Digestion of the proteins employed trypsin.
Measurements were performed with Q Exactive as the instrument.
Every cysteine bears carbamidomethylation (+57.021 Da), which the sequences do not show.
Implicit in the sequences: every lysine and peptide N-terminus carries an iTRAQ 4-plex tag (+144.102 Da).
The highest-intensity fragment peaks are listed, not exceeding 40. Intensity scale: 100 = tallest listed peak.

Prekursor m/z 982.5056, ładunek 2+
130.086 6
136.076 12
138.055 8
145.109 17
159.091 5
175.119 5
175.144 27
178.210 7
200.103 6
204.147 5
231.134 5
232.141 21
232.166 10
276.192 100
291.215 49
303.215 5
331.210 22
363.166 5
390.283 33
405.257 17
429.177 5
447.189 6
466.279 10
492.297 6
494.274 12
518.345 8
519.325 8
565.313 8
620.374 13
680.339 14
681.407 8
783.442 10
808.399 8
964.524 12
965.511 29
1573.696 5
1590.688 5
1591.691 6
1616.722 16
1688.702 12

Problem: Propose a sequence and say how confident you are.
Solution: SVYADQVNFDYLNK
Certainty: firm, 99%
Competing matches: none found

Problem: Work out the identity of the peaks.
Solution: {"136.076": "Y immonium", "145.109": "intact tag", "204.147": "a1", "232.141": "b1", "291.215": "y1", "303.215": "a2", "331.210": "b2", "405.257": "y2", "466.279": "a3", "494.274": "b3", "518.345": "y3", "565.313": "b4", "680.339": "b5", "681.407": "y4", "808.399": "b6"}

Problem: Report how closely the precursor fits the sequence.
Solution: Calculated m/z 982.5038 implies an error of +1.8 ppm.

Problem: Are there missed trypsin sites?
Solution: Zero missed sites.

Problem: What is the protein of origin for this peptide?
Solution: A-kinase anchor protein 4 (Akap4, Q60662), residues 157 to 170.

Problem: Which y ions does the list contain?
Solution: y1, y2, y3 and y4.